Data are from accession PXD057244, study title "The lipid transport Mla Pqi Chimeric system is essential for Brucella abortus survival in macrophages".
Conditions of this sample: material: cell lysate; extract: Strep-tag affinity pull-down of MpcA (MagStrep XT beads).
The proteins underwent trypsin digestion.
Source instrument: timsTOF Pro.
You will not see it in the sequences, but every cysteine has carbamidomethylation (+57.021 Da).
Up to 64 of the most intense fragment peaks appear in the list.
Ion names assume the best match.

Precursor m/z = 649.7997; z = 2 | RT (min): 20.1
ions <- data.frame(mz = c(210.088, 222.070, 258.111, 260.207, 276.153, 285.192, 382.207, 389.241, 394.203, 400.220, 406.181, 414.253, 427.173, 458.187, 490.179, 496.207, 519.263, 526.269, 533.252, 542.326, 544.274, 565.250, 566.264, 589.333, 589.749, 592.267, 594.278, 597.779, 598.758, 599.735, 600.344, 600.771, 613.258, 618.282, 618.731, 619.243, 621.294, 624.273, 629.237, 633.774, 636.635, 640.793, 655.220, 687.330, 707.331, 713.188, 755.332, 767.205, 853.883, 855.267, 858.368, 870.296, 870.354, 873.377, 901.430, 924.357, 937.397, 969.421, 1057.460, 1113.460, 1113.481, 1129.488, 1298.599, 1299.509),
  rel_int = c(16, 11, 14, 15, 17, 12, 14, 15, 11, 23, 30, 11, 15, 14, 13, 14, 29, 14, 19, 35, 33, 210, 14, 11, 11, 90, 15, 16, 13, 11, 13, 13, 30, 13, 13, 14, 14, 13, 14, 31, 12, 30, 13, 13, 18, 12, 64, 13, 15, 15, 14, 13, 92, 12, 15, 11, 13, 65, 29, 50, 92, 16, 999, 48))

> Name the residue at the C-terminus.
Residue: arginine (R).

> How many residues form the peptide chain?
Number of residues: 11.

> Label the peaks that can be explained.
406.181  y3
592.267  y4
755.332  y5
870.354  y6
969.421  y7
1113.481  y9
621.294  y10^2
544.274  b6
707.331  b7
427.173  y6-NH3^2
526.269  b6-H2O
640.793  precursor-H2O^2
1298.599  precursor

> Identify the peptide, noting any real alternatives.
GKGSVDYWACR (prob. 99%)